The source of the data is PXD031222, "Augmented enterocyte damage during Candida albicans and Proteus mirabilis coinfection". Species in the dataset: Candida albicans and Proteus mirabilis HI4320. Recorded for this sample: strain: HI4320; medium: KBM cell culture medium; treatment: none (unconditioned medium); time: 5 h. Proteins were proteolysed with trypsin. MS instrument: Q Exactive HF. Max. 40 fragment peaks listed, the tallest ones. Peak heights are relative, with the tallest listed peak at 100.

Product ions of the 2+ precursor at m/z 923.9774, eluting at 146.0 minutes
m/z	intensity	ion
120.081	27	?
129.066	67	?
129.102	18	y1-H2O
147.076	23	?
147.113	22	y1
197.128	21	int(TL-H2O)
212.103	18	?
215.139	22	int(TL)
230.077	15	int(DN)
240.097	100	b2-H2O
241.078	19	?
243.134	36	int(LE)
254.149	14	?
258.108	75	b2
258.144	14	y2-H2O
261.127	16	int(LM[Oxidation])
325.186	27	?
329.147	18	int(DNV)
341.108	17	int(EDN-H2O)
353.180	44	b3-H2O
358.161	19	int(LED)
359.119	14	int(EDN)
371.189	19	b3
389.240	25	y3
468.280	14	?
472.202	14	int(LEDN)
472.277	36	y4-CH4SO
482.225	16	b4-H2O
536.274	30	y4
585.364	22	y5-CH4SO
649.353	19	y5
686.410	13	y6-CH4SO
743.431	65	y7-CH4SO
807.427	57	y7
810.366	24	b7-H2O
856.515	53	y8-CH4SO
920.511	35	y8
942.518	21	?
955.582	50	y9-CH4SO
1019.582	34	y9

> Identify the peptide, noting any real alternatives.
EQLEDNVVLGTLM[Oxidation]LEK [99%]

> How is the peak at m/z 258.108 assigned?
Ion b2 is the peak at m/z 258.108: the first 2 residues (EQ), charge 1+.

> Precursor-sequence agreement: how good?
theoretical_mz=923.9770; error=+0.5 ppm.